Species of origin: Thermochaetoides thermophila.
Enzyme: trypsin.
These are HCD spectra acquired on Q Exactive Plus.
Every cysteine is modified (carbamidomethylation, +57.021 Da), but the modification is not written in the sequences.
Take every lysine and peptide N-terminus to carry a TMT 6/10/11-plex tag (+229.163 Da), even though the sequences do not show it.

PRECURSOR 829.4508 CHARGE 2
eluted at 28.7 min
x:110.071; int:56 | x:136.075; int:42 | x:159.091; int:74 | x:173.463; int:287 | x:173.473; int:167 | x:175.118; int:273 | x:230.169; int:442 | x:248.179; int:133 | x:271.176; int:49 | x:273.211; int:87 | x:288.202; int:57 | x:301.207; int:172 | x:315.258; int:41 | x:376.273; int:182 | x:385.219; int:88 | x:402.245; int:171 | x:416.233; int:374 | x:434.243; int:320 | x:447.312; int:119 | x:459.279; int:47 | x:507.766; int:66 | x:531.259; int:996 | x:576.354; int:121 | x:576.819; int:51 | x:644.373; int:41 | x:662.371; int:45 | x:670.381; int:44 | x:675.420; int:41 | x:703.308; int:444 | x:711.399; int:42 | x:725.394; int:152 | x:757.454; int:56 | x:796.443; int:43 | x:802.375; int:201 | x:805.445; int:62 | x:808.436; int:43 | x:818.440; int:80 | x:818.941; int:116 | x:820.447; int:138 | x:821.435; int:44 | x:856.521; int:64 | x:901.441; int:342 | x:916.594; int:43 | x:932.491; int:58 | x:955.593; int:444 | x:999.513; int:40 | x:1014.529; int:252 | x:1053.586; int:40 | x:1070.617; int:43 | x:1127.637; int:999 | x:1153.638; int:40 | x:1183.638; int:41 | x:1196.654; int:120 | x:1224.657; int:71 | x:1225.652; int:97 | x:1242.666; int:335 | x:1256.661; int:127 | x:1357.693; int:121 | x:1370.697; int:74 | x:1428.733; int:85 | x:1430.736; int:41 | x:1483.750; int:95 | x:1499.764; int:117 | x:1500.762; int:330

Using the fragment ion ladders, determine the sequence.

The uncharged mass of the precursor at m/z 829.4508 (2+) is 1656.887 Da.

Beginning at water plus a proton (19.018), read the y ions from the C-terminus:
y1 175.118: +156.100 = R
y2 288.202: +113.084 = L/I
y3 402.245: +114.043 = N
y5 644.373: +242.128 = tentatively E + L/I, order unknown
y6 757.454: +113.081 = L/I
y7 856.521: +99.067 = V
y8 955.593: +99.072 = V
y9 1070.617: +115.024 = D
y10 1127.637: +57.020 = G
y11 1242.666: +115.029 = tentatively D
y12 1357.693: +115.027 = D
Step from the final y ion to the whole peptide (MH+): 300.20 = A with the terminal +229.16

b series, N-terminal residue first, counted from a proton (1.007):
b1 301.207: +300.200 = A with the terminal +229.16
b2 416.233: +115.026 = D
b3 531.259: +115.026 = tentatively D
b5 703.308: +172.049 = tentatively D + G, order unknown
b6 802.375: +99.067 = V
b7 901.441: +99.066 = V
b8 1014.529: +113.088 = L/I
b10 1256.661: +242.132 = tentatively E + L/I, order unknown
b11 1370.697: +114.036 = N
The whole peptide (MH+ - H2O) lies 269.19 above the last b ion, matching tentatively L/I + R, order unknown

That gives AD<115.026>GDVVL<242.132>NLR; these steps do not settle the rest. L = Leu or Ile.

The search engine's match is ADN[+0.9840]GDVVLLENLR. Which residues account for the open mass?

115.026 = N[+0.9840] (calculated 115.027)
242.132 = LE (calculated 242.127)
Its calculated mass is 1656.889 Da, and the precursor gives 1656.887.

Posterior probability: 0.99
Assigned peaks:
y_1	175.118
y_2	288.202
y_3	402.245
y_5	644.373
y_6	757.454
y_7	856.521
y_8	955.593
y_9	1070.617
y_10	1127.637
y_11	1242.666
y_12	1357.693
b_1	301.207
b_2	416.233
b_3	531.259
b_5	703.308
b_6	802.375
b_7	901.441
b_8	1014.529
b_10	1256.661
b_11	1370.697
y_2-NH3	271.176
y_3-NH3	385.219
y_9-NH3	1053.586
y_11-H2O	1224.657
a_1	273.211
prec-H2O(2+)	820.447
cleaved tag	230.169
y_11-H2O 13C	1225.652